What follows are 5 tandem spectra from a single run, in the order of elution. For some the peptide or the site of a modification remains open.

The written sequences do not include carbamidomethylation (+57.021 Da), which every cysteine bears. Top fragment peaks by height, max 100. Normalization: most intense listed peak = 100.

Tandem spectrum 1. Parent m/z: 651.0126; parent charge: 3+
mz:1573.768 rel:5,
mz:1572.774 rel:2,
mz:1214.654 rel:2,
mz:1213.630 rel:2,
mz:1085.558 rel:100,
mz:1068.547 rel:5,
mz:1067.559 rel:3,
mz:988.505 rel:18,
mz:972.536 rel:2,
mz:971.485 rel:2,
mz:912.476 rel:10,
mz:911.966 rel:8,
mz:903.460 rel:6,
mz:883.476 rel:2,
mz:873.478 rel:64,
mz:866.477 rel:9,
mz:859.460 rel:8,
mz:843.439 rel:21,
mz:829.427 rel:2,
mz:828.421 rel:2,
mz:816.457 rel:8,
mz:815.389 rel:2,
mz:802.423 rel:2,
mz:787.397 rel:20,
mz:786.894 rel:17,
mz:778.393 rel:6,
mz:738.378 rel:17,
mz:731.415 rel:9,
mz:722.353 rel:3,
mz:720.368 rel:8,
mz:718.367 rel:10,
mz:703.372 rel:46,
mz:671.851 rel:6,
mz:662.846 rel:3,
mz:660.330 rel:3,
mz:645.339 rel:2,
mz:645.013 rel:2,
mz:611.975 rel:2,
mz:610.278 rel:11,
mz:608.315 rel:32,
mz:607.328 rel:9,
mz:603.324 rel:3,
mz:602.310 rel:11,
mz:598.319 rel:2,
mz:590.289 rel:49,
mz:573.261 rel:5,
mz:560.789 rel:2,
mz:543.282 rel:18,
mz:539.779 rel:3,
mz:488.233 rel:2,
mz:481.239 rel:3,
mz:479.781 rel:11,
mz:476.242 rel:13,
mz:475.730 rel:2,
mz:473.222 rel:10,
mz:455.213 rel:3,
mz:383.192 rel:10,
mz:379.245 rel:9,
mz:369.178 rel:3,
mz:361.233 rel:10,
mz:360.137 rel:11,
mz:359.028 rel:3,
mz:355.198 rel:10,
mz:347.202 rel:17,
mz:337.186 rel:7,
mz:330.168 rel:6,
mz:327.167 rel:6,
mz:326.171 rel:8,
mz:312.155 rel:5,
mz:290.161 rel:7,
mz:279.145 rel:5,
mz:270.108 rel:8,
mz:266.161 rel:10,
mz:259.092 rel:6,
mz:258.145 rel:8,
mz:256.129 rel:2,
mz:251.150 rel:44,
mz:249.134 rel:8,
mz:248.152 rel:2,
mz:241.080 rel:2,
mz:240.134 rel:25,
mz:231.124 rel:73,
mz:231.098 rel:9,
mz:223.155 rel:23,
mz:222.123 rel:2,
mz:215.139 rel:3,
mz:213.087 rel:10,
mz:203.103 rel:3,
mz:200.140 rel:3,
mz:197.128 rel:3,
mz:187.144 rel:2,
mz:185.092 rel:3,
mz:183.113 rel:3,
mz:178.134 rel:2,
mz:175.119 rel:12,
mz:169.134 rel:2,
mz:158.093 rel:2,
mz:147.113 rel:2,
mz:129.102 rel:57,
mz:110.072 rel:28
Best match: KHLTEEKPDGLINEATR
Reliability: 99%
Monoisotopic mass: 1950.0171 Da; Share of listed intensity explained: 72%; Measured neutral mass: 1950.016 Da
Ions assigned: y1 175.119 | y3 347.202 | y4 476.242 | y5 590.289 | y6 703.372 | y7 816.457 | y8 873.478 | y9 988.505 | y10 1085.558 | y10^2+ 543.282 | y11^2+ 607.328 | y12^2+ 671.851 | y14 1572.774 | y14^2+ 786.894 | y15^2+ 843.439 | y16^2+ 911.966 | y16^3+ 608.315 | b2 266.161 | b3 379.245 | b6 738.378 | b7 866.477 | b9^2+ 539.779 | y1-17 158.093 | y5-17 573.261 | y9-17 971.485 | y11-18^2+ 598.319 | y12-18^2+ 662.846 | y16-17^2+ 903.460 | b2-18 248.152 | b2-17 249.134 | b3-18 361.233 | b6-18 720.368 | b15-18^2+ 829.427 | prec-18^3+ 645.013 | prec-17^3+ 645.339 | PD-28 internal 185.092 | LT-28 internal 187.144 | LT-18 internal 197.128 | TE-28 internal 203.103 | PD internal 213.087 | LT internal 215.139 | HL-28 internal 223.155 | TE internal 231.098 | EK-18 internal 240.134 | EE-18 internal 241.080 | HL internal 251.150 | EK internal 258.145 | EE internal 259.092 | PDG internal 270.108 | EKP-18 internal 337.186 | EKP internal 355.198 | TEE internal 360.137 | PDGL internal 383.192 | LTEE internal 473.222 | HLTE internal 481.239 | TEEK internal 488.233 | H immonium 110.072 | y14^2+ M+1 787.397

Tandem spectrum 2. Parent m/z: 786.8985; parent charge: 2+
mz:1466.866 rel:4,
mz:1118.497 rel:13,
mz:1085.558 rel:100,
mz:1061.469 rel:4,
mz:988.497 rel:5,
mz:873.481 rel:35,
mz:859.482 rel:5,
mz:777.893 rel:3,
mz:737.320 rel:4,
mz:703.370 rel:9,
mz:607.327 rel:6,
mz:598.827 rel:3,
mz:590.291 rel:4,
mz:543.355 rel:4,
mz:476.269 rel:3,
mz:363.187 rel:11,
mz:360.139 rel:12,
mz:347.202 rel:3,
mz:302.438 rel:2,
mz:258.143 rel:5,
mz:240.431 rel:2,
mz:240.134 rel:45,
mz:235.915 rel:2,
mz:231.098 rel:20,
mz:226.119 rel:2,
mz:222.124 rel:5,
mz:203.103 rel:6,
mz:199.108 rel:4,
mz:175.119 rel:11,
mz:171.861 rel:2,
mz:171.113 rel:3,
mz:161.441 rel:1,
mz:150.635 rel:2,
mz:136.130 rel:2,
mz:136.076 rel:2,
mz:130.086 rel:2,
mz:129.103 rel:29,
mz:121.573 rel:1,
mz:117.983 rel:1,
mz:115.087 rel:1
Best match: TEEKPDGLINEATR
Reliability: 99%
Monoisotopic mass: 1571.7791 Da; Share of listed intensity explained: 71%; Measured neutral mass: 1571.782 Da
Ions assigned: y1 175.119 | y3 347.202 | y5 590.291 | y6 703.370 | y8 873.481 | y9 988.497 | y10 1085.558 | y11^2+ 607.327 | b2 231.098 | b3 360.139 | y11-17^2+ 598.827 | a2 203.103 | prec-18^2+ 777.893 | GL internal 171.113 | EK-18 internal 240.134 | EK internal 258.143

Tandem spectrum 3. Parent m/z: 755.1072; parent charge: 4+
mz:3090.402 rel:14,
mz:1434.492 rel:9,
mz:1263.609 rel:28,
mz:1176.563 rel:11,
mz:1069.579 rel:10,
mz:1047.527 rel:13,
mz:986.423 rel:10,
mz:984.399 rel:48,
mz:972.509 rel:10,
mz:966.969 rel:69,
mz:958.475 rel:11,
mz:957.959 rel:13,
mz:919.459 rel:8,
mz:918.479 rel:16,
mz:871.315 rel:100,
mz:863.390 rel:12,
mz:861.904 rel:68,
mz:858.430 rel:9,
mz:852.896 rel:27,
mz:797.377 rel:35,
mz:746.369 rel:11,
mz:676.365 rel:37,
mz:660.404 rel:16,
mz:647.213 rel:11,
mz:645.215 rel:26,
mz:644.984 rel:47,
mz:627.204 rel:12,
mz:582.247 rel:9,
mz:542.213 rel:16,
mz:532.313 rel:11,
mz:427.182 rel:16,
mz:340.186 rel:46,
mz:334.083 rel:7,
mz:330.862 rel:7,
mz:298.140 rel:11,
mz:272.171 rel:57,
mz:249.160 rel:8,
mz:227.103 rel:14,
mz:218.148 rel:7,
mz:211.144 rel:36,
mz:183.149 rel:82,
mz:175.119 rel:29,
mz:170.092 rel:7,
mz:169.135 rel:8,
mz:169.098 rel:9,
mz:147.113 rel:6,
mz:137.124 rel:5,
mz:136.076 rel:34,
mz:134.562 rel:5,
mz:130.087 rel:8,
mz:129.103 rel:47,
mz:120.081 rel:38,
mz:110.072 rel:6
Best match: (ac)-AEEDCPELVPIETTQSEEEEKSGLGAK
Reliability: 90%
Monoisotopic mass: 3016.3707 Da; Share of listed intensity explained: 39%; Measured neutral mass: 3016.400 Da
Ions assigned: y1 147.113 | y2 218.148 | y6 532.313 | y7 660.404 | y9 918.479 | y10 1047.527 | y11 1176.563 | y12 1263.609 | y15^2+ 797.377 | y16^2+ 861.904 | y18^2+ 966.969 | y18^3+ 644.984 | y1-18 129.103 | y1-17 130.087 | y16-18^2+ 852.896 | y18-18^2+ 957.959 | y18-17^2+ 958.475 | PEL internal 340.186

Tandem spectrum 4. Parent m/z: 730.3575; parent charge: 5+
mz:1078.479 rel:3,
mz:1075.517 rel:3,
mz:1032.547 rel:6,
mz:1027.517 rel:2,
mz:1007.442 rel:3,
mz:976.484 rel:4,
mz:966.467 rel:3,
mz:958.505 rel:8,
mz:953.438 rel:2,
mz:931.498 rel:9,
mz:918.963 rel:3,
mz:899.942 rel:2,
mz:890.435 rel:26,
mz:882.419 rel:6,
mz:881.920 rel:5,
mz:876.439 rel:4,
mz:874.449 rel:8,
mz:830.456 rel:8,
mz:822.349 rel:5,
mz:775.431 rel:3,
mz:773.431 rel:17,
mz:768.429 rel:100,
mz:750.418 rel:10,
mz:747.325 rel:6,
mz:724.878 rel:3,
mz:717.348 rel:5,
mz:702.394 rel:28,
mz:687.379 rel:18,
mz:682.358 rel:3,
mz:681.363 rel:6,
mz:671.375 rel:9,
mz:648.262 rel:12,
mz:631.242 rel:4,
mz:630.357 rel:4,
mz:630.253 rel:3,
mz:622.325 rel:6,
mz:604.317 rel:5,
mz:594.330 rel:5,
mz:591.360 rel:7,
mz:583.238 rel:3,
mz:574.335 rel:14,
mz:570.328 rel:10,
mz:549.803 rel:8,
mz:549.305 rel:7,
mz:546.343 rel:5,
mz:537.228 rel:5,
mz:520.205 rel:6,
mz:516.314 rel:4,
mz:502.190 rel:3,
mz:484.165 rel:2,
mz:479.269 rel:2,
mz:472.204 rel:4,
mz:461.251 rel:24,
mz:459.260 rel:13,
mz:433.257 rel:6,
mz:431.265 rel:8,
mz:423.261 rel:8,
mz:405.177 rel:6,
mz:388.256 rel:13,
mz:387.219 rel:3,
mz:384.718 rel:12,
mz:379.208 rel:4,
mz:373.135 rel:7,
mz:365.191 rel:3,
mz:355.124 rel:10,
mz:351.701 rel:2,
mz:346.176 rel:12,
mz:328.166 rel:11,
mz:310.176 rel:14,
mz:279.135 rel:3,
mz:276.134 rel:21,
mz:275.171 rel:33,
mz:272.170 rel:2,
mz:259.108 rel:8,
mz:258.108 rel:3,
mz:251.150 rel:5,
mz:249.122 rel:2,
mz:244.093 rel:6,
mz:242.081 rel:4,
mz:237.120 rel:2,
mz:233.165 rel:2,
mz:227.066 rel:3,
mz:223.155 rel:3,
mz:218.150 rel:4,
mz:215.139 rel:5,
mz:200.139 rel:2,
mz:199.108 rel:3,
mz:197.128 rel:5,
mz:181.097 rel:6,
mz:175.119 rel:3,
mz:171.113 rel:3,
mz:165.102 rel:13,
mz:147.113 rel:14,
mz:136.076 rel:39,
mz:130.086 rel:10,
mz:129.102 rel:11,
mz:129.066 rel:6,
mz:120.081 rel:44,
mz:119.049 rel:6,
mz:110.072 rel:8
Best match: ELEQEDDSCHRVKSPHRSPGSLATTQKN(deam)IAGAK
Reliability: 20%
Close rivals: ELEQ(deam)EDDSCHRVKSPHRSPGSLATTQKNIAGAK 20%; ELEQEDDSCHRVKSPHRSPGSLATTQ(deam)KNIAGAK 10%; ELEQEDDSCHRVKSPHRSPGSLATTQKNIAGAK with an M+1 precursor 5%; something unlisted 45%
Measured neutral mass: 3646.751 Da
Ions assigned, assuming the first: y1 147.113 | y2 218.150 | y3 275.171 | y22^3+ 750.418 | y1-18 129.102 | y1-17 130.086 | y2-18 200.139 | a2 215.139 | H immonium 110.072

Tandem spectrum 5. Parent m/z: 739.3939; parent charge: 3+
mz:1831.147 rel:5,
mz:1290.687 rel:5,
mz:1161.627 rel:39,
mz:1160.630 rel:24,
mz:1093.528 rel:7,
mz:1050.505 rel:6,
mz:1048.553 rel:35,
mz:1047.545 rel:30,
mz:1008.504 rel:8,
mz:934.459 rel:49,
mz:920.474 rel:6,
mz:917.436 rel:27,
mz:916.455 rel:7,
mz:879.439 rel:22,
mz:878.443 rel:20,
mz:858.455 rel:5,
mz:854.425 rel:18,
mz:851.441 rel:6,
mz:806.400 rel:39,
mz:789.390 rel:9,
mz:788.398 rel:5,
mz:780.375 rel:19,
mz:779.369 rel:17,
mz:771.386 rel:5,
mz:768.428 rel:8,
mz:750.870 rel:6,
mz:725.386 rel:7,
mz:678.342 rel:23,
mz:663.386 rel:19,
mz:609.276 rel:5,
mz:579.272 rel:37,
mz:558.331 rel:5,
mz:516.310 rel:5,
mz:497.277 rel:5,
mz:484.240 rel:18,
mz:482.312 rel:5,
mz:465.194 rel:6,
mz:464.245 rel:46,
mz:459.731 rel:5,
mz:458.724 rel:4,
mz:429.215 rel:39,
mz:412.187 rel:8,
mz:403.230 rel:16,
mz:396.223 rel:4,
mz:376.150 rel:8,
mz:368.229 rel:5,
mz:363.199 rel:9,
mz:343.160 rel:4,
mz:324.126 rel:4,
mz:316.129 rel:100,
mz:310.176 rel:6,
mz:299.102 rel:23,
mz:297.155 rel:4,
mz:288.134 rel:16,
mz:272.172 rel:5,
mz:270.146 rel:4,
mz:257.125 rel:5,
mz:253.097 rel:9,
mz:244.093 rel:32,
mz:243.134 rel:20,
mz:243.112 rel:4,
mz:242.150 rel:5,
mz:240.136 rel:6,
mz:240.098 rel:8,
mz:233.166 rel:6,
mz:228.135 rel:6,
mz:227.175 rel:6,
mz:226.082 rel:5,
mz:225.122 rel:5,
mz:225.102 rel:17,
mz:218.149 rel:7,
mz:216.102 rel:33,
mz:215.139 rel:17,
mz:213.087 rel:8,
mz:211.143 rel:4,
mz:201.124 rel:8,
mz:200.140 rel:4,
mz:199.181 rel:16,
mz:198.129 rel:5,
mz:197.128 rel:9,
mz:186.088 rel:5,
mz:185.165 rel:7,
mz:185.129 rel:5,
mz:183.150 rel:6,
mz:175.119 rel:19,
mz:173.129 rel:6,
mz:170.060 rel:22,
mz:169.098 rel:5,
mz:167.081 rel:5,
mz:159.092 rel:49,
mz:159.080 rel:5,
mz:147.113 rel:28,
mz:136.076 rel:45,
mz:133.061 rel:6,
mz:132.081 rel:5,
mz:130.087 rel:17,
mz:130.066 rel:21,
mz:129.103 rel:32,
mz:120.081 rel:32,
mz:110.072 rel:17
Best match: (carb)-QVLQTKWELLQQVDTSTR
Reliability: 95%
Monoisotopic mass: 2215.1597 Da; Share of listed intensity explained: 31%; From protein: Keratin, type II cytoskeletal 1 (KRT1, P04264); Taxon: Homo sapiens; Measured neutral mass: 2215.160 Da
Ions assigned: y1 175.119 | y3 363.199 | y4 464.245 | y5 579.272 | y6 678.342 | y7 806.400 | y8 934.459 | y9 1047.545 | y10 1160.630 | y7-18 788.398 | y8-18 916.455 | y8-17 917.436 | y8-18^2+ 458.724 | QVD internal 343.160 | WEL internal 429.215 | W immonium 159.092 | y9 M+1 1048.553

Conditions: The sample material stems from Homo sapiens. Note that fragmentation was by HCD.